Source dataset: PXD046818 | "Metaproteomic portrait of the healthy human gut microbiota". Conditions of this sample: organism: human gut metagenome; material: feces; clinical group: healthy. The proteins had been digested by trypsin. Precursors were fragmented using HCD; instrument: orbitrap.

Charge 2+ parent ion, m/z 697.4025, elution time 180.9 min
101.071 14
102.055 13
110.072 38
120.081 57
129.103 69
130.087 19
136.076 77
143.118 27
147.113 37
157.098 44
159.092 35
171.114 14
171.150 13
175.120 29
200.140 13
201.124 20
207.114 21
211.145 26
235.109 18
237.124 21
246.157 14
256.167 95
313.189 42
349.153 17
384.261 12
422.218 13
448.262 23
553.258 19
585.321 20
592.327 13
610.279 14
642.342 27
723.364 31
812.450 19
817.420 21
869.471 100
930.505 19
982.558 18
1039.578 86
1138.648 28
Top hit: VGVVGLGGLGHMAVK, probable
Elemental formula: C62H108N18O16S
Error: -0.5 ppm
Order taken from the database: V1-G2, G8-L9, M12-V14
Interpreted peaks: y1 147.11, y4 448.26, y5 585.32, y6 642.34, y8 812.45, y9 869.47, y10 982.56, y11 1039.58, y12 1138.65, b2 157.10, b3 256.17, y1-NH3 130.09, a2 129.10, int. GL-CO 143.12, int. GL 171.11, int. GVVG 313.19, H immonium 110.07